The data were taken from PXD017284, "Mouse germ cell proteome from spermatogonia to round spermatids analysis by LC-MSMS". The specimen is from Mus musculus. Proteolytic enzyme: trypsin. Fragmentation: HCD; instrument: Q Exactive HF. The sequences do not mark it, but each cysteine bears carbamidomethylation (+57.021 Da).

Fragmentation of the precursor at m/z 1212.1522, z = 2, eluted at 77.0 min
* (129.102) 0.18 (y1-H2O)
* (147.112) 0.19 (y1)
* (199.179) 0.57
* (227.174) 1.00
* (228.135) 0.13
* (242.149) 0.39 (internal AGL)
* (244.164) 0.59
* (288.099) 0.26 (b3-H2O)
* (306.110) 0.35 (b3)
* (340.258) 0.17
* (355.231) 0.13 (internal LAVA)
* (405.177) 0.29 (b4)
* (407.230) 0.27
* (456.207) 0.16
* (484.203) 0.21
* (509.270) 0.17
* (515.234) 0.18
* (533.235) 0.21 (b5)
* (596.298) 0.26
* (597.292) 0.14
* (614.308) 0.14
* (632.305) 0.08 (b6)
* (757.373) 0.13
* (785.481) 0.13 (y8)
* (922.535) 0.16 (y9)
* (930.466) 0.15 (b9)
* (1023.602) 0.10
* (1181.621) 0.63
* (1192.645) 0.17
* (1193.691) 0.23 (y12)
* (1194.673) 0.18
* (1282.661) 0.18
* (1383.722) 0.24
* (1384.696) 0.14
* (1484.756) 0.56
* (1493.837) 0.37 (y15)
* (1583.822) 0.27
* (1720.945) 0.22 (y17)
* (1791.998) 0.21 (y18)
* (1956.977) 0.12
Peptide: SSMVQVANITQAGLTHGINLAVAK, 90%
Chemical formula: C104H179N31O33S
Calculated monoisotopic mass: 2422.3002 Da
Precursor error: -4.3 ppm
Organism: Mus musculus
Precursor neutral mass: 2422.290 Da